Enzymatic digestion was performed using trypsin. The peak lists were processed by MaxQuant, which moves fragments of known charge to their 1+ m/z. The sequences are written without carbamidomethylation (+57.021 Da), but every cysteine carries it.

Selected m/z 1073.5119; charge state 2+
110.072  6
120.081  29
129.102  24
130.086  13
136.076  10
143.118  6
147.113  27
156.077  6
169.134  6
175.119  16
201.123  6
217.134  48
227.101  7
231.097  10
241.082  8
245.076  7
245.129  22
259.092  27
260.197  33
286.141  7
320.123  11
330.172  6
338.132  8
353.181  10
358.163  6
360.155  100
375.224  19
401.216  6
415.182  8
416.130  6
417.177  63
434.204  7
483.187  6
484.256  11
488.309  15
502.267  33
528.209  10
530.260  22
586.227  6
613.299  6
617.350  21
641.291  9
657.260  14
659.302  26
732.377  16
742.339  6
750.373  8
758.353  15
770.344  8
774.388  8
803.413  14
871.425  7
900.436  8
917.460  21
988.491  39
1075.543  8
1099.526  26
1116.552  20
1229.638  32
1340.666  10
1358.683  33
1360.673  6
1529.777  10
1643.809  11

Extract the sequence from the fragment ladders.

Neutral precursor mass: 2145.009 Da, from m/z 1073.5119 at charge 2+.

Here is the y series, read from the C-terminus and starting from water plus a proton (19.018):
y1 147.113: +128.095 = K
y2 260.197: +113.084 = L/I
y3 375.224: +115.027 = D
y4 488.309: +113.085 = L/I
y5 617.350: +129.041 = E
y6 732.377: +115.027 = D
y7 803.413: +71.036 = A
y8 917.460: +114.047 = N
y9 988.491: +71.031 = A
y10 1116.552: +128.061 = Q
y11 1229.638: +113.086 = L/I
y12 1358.683: +129.045 = E
y? 1643.809: +285.126 = maybe E + R; order not shown
From: last y ion; to: whole peptide (MH+); difference: 502.21 = a gap, not read here

From these steps alone: [502.21][285.126]ELQANADELDLK. Mass does not tell L from I, so L stands for either.

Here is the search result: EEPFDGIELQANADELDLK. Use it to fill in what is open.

502.21 = EEPF (calculated 502.206)
285.126 = DGI (calculated 285.132)
Total: 2145.011 Da calculated, 2145.009 Da from the precursor.

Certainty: 0.99
Fragment matches: 120.08: imm F | 129.10: y_1-H2O | 130.09: y_1-NH3 | 147.11: y_1 | 217.13: internal-PF-CO | 227.10: internal-EP | 231.10: a_2 | 241.08: b_2-H2O | 245.08: internal-DE | 245.13: internal-PF | 259.09: b_2 | 260.20: y_2 | 286.14: internal-DGI | 320.12: internal-FDG | 338.13: b_3-H2O | 358.16: internal-DEL | 360.16: internal-PFD | 375.22: y_3 | 415.18: internal-DGIE | 417.18: internal-PFDG | 488.31: y_4 | 530.26: internal-PFDGI | 617.35: y_5 | 659.30: internal-PFDGIE | 732.38: y_6 | 803.41: y_7 | 900.44: y_8-NH3 | 917.46: y_8 | 988.49: y_9 | 1099.53: y_10-NH3 | 1116.55: y_10 | 1229.64: y_11 | 1340.67: y_12-H2O | 1358.68: y_12 | 1643.81: y_15